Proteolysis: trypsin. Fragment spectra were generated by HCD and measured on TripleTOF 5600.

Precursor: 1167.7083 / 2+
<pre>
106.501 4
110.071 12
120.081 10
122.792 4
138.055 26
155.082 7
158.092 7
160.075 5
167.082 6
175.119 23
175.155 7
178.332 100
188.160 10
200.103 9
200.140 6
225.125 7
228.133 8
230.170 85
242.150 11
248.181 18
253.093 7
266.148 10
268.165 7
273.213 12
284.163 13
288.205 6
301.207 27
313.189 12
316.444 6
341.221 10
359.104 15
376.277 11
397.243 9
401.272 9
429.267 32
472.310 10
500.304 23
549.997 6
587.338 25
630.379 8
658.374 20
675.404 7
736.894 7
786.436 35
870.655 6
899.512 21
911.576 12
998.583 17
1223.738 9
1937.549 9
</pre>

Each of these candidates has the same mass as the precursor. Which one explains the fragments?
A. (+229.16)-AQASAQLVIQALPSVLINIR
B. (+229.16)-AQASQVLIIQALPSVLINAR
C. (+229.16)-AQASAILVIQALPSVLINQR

Answer A: (+229.16)-AQASAQLVIQALPSVLINIR. b and y ions matched: 12 for A, 5 for B and 6 for C.

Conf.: near certain
Marked peaks: 158.092 [y1-NH3], 175.119 [y1], 230.170 [cleaved tag], 266.148 [internal-PSV-H2O], 273.213 [a1], 284.163 [internal-PSV], 288.205 [y2], 301.207 [b1], 313.189 [internal-AQL], 341.221 [internal-QLV], 397.243 [internal-LPSV], 401.272 [a2], 429.267 [b2], 472.310 [a3], 500.304 [b3], 587.338 [b4], 630.379 [a5], 658.374 [b5], 786.436 [b6], 899.512 [b7], 911.576 [y8], 998.583 [b8], 1223.738 [y11]